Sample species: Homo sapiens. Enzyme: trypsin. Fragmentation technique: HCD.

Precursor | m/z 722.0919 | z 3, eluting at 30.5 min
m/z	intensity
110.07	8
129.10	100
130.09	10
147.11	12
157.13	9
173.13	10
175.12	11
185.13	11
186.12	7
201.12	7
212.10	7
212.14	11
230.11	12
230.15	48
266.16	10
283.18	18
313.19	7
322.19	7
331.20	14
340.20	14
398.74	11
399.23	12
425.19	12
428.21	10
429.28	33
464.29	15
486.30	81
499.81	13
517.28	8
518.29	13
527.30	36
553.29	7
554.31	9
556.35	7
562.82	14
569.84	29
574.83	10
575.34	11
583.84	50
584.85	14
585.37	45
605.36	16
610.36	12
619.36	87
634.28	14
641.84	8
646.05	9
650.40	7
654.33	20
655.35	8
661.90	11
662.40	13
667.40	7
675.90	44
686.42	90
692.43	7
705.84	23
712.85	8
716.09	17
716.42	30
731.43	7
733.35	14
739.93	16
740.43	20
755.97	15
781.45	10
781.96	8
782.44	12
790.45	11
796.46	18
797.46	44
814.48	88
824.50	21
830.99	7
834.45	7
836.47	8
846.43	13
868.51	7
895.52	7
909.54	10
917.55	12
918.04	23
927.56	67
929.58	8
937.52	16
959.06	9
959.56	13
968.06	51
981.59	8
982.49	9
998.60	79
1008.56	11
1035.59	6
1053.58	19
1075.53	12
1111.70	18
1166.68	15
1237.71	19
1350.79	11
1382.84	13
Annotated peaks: 110.07 -> immonium H; 129.10 -> y1-H2O; 130.09 -> y1-NH3; 147.11 -> y1; 157.13 -> IA-CO internal; 173.13 -> TV-CO internal; 185.13 -> IA internal; 186.12 -> KG internal; 201.12 -> TV internal; 212.10 -> GPG internal; 212.14 -> b2-H2O; 230.11 -> QT internal; 230.15 -> b2; 266.16 -> HK internal; 283.18 -> PGK internal; 313.19 -> b3-H2O; 331.20 -> b3; 340.20 -> GPGK internal; 398.74 -> y8-H2O++; 399.23 -> y8-NH3++; 425.19 -> TWH internal; 429.28 -> y4; 464.29 -> y9++; 486.30 -> y5; 499.81 -> y10++; 517.28 -> b4; 518.29 -> b9-H2O++; 527.30 -> b9++; 553.29 -> KTWH internal; 556.35 -> y11++; 574.83 -> b10-H2O++; 575.34 -> b10-H2O++ M+1; 583.84 -> b10++; 585.37 -> y6; 610.36 -> b11-H2O++; 619.36 -> b11++; 654.33 -> b5; 675.90 -> b12++; 686.42 -> y7; 716.09 -> p-H2O+++; 716.42 -> p-NH3+++; 731.43 -> b13-NH3++; 739.93 -> b13++; 740.43 -> b13++ M+1; 755.97 -> y15++; 781.45 -> b14-H2O++; 782.44 -> b6; 790.45 -> b14++; 796.46 -> y8-H2O; 797.46 -> y8-NH3; 814.48 -> y8; 824.50 -> y16++; 830.99 -> b15-H2O++; 868.51 -> b16++; 917.55 -> y17++; 927.56 -> y9; 959.06 -> y18-H2O++; 959.56 -> y18-NH3++; 968.06 -> y18++; 981.59 -> y10-NH3; 998.60 -> y10; 1035.59 -> b9-H2O; 1053.58 -> b9; 1111.70 -> y11; 1166.68 -> b10; 1237.71 -> b11; 1350.79 -> b12; 1382.84 -> y14
Peptide call: TKTWHKGTLIAIQTVGPGKK
Chance of being right: 0.99
Chemical formula: C99H166N28O26 | Calculated mass: 2163.2528 Da | Bonds covered: 14 of 19 | Observed mass: 2163.254 Da | Residues the ladder does not order: T1-K2, G7-L9, P17-K19